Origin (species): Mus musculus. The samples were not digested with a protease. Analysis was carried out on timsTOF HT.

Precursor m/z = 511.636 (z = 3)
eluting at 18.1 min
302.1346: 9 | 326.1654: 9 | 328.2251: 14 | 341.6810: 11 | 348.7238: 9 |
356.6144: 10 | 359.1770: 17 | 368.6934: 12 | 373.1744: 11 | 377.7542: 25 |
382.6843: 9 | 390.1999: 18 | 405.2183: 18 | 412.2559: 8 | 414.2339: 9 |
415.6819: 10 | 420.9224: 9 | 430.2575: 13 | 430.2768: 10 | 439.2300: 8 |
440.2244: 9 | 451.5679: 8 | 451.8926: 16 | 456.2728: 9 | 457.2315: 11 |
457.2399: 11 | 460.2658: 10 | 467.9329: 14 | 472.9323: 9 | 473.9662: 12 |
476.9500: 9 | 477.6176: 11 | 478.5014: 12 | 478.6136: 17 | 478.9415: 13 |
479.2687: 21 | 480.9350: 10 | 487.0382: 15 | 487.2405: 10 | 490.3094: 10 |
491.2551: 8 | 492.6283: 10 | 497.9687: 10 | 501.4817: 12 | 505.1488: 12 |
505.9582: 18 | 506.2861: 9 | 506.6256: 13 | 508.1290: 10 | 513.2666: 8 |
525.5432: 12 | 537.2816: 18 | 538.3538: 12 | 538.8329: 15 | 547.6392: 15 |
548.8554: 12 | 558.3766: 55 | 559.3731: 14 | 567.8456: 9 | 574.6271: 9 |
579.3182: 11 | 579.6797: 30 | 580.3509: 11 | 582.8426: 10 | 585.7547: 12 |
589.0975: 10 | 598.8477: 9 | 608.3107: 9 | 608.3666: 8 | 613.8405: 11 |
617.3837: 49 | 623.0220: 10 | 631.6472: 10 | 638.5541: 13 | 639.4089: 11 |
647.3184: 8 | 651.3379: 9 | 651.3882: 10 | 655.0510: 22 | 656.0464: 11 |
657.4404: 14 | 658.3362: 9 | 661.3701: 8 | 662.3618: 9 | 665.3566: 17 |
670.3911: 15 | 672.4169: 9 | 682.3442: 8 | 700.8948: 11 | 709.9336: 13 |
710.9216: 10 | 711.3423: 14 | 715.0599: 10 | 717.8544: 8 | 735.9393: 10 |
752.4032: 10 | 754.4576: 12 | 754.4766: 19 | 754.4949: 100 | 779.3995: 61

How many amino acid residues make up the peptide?
Length: 13 residues.

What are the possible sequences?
{"NWRPPQPVKGRVV": "confident"}

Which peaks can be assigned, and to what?
| m/z | ion |
|---|---|
| 430.2768 | y4 |
| 558.3766 | y5 |
| 657.4404 | y6 |
| 754.4949 | y7 |
| 377.7542 | y7(2+) |
| 490.3094 | y9(2+) |
| 538.8329 | y10(2+) |
| 709.9336 | y12(2+) |
| 457.2315 | b3 |
| 651.3379 | b5 |
| 326.1654 | b5(2+) |
| 779.3995 | b6 |
| 390.1999 | b6(2+) |
| 608.3666 | y11-17(2+) |
| 505.9582 | precursor-17(3+) |

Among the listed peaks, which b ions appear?
b3, b5 and b6.

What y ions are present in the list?
y4, y5, y6, y7, y9, y10 and y12.

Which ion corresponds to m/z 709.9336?
The peak at m/z 709.9336 is assigned to y12(2+), which represents the last 12 residues (WRPPQPVKGRVV), charge 2+.